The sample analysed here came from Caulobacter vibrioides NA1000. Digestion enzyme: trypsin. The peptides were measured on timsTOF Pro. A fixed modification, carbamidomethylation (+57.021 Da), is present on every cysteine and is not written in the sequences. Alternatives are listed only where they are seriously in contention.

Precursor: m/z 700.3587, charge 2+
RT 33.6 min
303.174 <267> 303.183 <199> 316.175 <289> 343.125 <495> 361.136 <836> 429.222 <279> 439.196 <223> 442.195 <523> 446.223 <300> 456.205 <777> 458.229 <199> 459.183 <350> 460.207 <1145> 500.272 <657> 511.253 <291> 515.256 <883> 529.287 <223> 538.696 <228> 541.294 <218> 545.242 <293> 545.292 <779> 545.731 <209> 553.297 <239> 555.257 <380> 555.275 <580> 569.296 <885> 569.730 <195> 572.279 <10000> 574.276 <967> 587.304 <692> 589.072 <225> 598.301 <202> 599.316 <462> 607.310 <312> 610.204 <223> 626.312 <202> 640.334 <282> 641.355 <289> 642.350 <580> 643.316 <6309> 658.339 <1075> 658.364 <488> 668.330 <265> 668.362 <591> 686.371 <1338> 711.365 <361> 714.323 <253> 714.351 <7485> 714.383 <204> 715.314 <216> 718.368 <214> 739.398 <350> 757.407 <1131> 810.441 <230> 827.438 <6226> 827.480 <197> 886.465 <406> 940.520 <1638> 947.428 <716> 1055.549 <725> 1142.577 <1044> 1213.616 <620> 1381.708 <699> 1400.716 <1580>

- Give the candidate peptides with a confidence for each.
  #1 VSASDILAAGPDAGR	0.99

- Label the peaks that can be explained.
  303.174 y3+ | 361.136 internal-SASD | 442.195 b5-H2O+ | 460.207 b5+ | 515.256 y5+ | 555.257 y6-NH3+ | 555.275 b6-H2O+ | 572.279 y6+ | 598.301 y13-H2O++ | 607.310 y13++ | 643.316 y7+ | 668.362 b7-H2O+ | 686.371 b7+ | 714.351 y8+ | 739.398 b8-H2O+ | 757.407 b8+ | 810.441 b9-H2O+ | 827.438 y9+ | 940.520 y10+ | 1055.549 y11+ | 1142.577 y12+ | 1213.616 y13+

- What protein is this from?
  CHASE2 membrane receptor (CCNA_00635, A0A0H3C5X1), residues 326 to 340.

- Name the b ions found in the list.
  b5, b7 and b8.

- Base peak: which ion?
  The peak at m/z 572.279 comes from y6+, that is, the last 6 residues (GPDAGR), charge 1+.